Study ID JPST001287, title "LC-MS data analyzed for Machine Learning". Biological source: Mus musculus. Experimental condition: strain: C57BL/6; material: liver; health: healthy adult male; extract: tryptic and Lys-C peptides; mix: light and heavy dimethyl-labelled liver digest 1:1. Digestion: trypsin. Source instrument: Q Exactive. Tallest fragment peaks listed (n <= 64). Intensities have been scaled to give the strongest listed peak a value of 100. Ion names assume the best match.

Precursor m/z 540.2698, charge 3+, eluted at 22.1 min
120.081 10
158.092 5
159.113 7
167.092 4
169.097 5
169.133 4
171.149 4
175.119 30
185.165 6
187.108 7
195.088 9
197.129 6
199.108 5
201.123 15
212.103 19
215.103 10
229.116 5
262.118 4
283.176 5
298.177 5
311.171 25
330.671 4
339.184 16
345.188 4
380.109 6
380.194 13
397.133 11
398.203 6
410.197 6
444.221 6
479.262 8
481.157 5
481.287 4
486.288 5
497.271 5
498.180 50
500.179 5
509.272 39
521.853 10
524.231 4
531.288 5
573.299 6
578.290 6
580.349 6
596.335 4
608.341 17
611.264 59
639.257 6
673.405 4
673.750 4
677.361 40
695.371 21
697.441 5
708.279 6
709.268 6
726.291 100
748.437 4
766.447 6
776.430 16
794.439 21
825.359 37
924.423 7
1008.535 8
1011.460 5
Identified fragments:
mz,ion
726.291,y5
611.264,y4
498.180,y3
677.361,b7-H2O
509.272,b5
825.359,y6
175.119,y1
311.171,int PNV
695.371,b7
794.439,b8
212.103,int PN
608.341,b6
776.430,b8-H2O
201.123,int DL-CO
397.133,y2
215.103,int VD
1008.535,b10
187.108,int VS
924.423,y7
159.113,int VS-CO
709.268,y5-NH3
580.349,a6
766.447,a8
380.109,y2-NH3
197.129,b2
398.203,int PNVS
708.279,y5-H2O
158.092,y1-NH3
497.271,int PNVSV
199.108,int PT
298.177,b3
229.116,int DL
169.097,int VS-H2O
481.157,y3-NH3
1011.460,y8
169.133,a2
Call: VPTPNVSVVDLTC(cys)R (prob. 90%)
PTMs: cysteinylation on C13
Theoretical neutral mass: 1617.7855 Da
Precursor error: +1.3 ppm
Explained intensity: 78%
Precursor neutral mass: 1617.788 Da